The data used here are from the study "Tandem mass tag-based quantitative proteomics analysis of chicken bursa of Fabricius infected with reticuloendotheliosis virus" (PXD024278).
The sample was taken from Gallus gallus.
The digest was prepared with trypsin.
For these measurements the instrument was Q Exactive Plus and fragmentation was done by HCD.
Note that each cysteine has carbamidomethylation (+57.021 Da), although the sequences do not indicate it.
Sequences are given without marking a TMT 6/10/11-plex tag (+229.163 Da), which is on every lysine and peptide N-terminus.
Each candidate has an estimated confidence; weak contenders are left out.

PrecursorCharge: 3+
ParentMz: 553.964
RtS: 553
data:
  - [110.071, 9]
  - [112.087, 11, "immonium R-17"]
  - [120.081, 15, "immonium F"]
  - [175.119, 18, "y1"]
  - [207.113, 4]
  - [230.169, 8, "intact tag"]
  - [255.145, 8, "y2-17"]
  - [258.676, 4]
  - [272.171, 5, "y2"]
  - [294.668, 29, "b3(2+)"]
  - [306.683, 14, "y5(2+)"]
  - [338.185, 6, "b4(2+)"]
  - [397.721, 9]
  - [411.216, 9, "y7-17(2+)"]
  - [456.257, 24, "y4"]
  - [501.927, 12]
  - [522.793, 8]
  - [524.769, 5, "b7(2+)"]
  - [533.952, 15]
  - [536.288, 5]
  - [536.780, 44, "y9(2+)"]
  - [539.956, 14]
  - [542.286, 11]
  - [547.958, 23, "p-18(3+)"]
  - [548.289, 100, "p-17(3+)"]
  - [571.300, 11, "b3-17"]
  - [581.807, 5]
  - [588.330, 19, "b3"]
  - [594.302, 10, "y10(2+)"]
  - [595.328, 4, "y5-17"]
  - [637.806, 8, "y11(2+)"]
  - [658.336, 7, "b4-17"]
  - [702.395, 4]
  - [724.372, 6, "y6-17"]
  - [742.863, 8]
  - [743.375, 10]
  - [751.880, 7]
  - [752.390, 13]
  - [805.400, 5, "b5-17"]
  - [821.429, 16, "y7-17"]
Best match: RSDSFPERPSPR [99%]
Formula: C68[13C]4H115N22[15N]O22; Calculated monoisotopic mass: 1658.8692 Da; Bonds covered: 8 of 11; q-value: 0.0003; Protein match: Negative elongation factor E (NELFE, A0A3Q2UGX9); Location: 187-198; Species: Gallus gallus; Precursor neutral mass: 1658.870 Da; Order not shown by the fragments: F5-E7, P9-S10